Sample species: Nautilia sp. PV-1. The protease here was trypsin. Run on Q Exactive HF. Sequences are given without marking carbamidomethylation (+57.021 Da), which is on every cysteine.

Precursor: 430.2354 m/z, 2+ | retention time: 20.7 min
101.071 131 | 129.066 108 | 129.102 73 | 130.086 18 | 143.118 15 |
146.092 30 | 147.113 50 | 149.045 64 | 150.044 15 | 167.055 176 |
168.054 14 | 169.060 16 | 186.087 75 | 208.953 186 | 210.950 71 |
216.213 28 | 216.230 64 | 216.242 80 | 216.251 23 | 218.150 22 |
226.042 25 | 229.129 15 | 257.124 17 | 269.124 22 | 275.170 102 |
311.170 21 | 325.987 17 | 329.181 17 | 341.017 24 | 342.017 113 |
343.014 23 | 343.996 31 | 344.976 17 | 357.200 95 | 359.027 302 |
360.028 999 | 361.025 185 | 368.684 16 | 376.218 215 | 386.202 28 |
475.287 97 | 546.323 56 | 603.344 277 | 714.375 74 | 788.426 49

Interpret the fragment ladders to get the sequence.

The precursor at m/z 430.2354, charge 2+, has a neutral mass of 858.456 Da.

y ladder, read from the C-terminal end, beginning with water plus a proton (19.018):
y1 147.113: +128.095 = K
y2 218.150: +71.037 = A
y3 275.170: +57.020 = G
y4 376.218: +101.048 = T
y5 475.287: +99.069 = V
y6 546.323: +71.036 = A
y7 603.344: +57.021 = G
y9 788.426: +185.082 = a gap (could be A + N, or G + Q, in either order)
Final y -> MH+: 71.04 = A

b-ion ladder, read starting at the N-terminus, from a single proton (1.007):
b(n) 129.066: +128.059 = a gap (could be Q, or A + G, in either order)
b(n) 257.124: +128.058 = Q

Between the cleavages of b 129.066 and y 788.426, by the precursor mass: 57.02 = G

With a calculated mass of 858.456 Da, AGQGAVTGAK is the matched peptide.

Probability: 99%
Assignments: y1+ 147.113; y2+ 218.150; y3+ 275.170; y4+ 376.218; y5+ 475.287; y6+ 546.323; y7+ 603.344; y9+ 788.426; b2+ 129.066; b3+ 257.124; y1-H2O+ 129.102; y1-NH3+ 130.086; y8-NH3+ 714.375; y8-H2O++ 357.200; y9-NH3++ 386.202; a2+ 101.071; a3+ 229.129; internal GAVT 329.181